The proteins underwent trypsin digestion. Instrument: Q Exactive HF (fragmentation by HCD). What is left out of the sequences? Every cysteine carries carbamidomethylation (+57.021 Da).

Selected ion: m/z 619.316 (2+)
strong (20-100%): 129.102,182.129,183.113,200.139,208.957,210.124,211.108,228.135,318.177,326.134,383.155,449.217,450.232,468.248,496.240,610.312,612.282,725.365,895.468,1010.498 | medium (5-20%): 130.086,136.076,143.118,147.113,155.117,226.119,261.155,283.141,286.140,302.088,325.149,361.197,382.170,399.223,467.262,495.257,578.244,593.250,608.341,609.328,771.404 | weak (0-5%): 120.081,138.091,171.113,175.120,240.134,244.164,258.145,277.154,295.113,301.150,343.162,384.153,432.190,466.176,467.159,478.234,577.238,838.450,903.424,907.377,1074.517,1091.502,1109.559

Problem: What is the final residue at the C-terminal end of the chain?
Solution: The residue is lysine (K).

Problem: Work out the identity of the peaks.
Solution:
- y1-H2O, 129.102
- y1-NH3, 130.086
- imm(Y), 136.076
- int. GI-CO, 143.118
- y1, 147.113
- int. GI, 171.113
- a2, 200.139
- b2-H2O, 210.124
- b2-NH3, 211.108
- b2, 228.135
- y2, 261.155
- int. IY, 277.154
- int. DGI, 286.140
- int. YM, 295.113
- y3-NH3, 301.150
- y3, 318.177
- b3-H2O, 325.149
- b3-NH3, 326.134
- b3, 343.162
- b4-H2O, 382.170
- b4-NH3, 383.155
- int. DGII, 399.223
- y4-NH3, 432.190
- y4, 449.217
- int. YMGN, 466.176
- b5-H2O, 495.257
- b5-NH3, 496.240
- b6-H2O, 608.341
- b6-NH3, 609.328
- precursor-H2O(2+), 610.312
- y5, 612.282
- y6, 725.365
- b7-H2O, 771.404
- y7, 838.450
- y8, 895.468
- b8-NH3, 903.424
- y9, 1010.498
- y10, 1109.559

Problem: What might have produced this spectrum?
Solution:
1. QVDGIIYMGNK	confident

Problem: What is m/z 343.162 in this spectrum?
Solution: m/z 343.162 represents b3, namely the first 3 residues (QVD), charge 1+.

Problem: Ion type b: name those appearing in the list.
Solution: b2 and b3.

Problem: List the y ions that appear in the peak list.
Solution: y1, y2, y3, y4, y5, y6, y7, y8, y9 and y10.